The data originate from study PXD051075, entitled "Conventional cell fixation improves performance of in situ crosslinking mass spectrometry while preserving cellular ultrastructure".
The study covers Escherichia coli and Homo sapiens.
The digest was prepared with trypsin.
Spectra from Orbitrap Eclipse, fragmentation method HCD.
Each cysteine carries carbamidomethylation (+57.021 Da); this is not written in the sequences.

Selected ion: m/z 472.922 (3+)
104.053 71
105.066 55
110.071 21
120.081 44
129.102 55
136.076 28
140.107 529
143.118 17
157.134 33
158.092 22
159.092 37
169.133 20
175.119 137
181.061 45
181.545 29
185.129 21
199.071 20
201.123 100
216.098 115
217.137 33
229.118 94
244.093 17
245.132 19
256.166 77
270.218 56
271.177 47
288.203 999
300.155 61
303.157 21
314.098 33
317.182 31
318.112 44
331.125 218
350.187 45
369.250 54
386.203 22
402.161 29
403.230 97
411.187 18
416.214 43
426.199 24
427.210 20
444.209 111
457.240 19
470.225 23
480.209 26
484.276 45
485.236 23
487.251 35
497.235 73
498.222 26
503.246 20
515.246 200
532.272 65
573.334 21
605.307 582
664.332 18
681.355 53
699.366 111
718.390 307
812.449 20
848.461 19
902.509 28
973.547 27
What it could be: {"SQDLAK[+56.0262]IMADIR": "probable"}
Mods: propionylation on K6
Molecular formula: C60H105N17O20S
Matched intensity: 77%
Protein: Keratin, type I cytoskeletal 18 (KRT18, P05783)
Residues: 242-253
Measured neutral mass: 1415.744 Da
Order taken from the database: S1-Q2, M8-A9
Matched peaks: imm. M at 104.053, internal LA-CO at 157.134, y1-NH3 at 158.092, y1 at 175.119, internal LA at 185.129, b2-NH3 at 199.071, internal DL-CO at 201.123, b2 at 216.098, internal IM-CO at 217.137, internal DL at 229.118, internal QD at 244.093, internal IM at 245.132, internal AK[+56.0262] at 256.166, y2-NH3 at 271.177, y2 at 288.203, internal DLA at 300.155, y5++ at 303.157, b3-NH3 at 314.098, internal MAD at 318.112, b3 at 331.125, b6++ at 350.187, internal LAK[+56.0262] at 369.250, y3-NH3 at 386.203, y3 at 403.230, a4 at 416.214, b4-H2O at 426.199, b4 at 444.209, y4-NH3 at 457.240, internal DLAK[+56.0262] at 484.276, a5 at 487.251, b5-H2O at 497.235, b5-NH3 at 498.222, b5 at 515.246, y5 at 605.307, b6-H2O at 681.355, b6 at 699.366, y6 at 718.390, b7 at 812.449, y7 at 902.509, y8 at 973.547